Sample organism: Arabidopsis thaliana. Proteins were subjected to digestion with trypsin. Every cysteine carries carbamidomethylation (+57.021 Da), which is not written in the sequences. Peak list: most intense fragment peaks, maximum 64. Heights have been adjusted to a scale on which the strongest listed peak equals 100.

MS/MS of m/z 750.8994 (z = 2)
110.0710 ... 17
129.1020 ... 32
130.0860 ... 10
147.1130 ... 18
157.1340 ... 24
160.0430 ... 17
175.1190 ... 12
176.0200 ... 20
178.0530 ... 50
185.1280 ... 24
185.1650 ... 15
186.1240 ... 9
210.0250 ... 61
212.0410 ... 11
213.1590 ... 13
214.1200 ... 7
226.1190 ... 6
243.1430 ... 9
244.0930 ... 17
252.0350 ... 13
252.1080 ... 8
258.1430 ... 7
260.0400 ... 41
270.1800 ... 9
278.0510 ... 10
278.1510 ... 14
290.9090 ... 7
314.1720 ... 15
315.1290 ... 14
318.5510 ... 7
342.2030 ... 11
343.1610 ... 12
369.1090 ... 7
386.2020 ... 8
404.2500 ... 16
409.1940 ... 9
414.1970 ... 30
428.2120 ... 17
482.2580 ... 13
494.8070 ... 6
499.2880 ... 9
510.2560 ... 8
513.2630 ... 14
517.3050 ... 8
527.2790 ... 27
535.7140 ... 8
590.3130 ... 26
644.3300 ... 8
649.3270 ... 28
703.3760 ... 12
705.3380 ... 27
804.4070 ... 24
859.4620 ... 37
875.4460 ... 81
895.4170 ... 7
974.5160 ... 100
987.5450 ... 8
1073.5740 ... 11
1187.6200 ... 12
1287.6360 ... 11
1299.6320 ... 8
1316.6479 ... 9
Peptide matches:
#1 IAENVVAVDGEKEK (confidence 99%)
Mods: none
Formula: C64H109N17O24
Intensity explained: 53%
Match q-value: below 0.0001
Observed mass: 1499.784 Da
Stretches of unproven order: I1-A2, G10-E11, K12-E13
Peaks accounted for:
110.0710 ... 17 none
129.1020 ... 32 y1-H2O+
130.0860 ... 10 y1-NH3+
147.1130 ... 18 y1+
157.1340 ... 24 a2+
160.0430 ... 17 none
175.1190 ... 12 none
176.0200 ... 20 none
178.0530 ... 50 none
185.1280 ... 24 b2+
185.1650 ... 15 none
186.1240 ... 9 internal-NV-CO
210.0250 ... 61 none
212.0410 ... 11 none
213.1590 ... 13 none
214.1200 ... 7 internal-NV
226.1190 ... 6 none
243.1430 ... 9 none
244.0930 ... 17 internal-EN
252.0350 ... 13 none
252.1080 ... 8 none
258.1430 ... 7 y2-H2O+
260.0400 ... 41 none
270.1800 ... 9 internal-VVA
278.0510 ... 10 none
278.1510 ... 14 none
290.9090 ... 7 none
314.1720 ... 15 b3+
315.1290 ... 14 internal-AEN
318.5510 ... 7 none
342.2030 ... 11 none
343.1610 ... 12 internal-ENV
369.1090 ... 7 none
386.2020 ... 8 none
404.2500 ... 16 y3+
409.1940 ... 9 none
414.1970 ... 30 internal-AENV
428.2120 ... 17 b4+
482.2580 ... 13 none
494.8070 ... 6 none
499.2880 ... 9 a5+
510.2560 ... 8 b5-NH3+
513.2630 ... 14 none
517.3050 ... 8 none
527.2790 ... 27 b5+
535.7140 ... 8 none
590.3130 ... 26 y5+
644.3300 ... 8 none
649.3270 ... 28 none
703.3760 ... 12 none
705.3380 ... 27 y6+
804.4070 ... 24 y7+
859.4620 ... 37 none
875.4460 ... 81 y8+
895.4170 ... 7 none
974.5160 ... 100 y9+
987.5450 ... 8 none
1073.5740 ... 11 y10+
1187.6200 ... 12 y11+
1287.6360 ... 11 none
1299.6320 ... 8 y12-NH3+
1316.6479 ... 9 y12+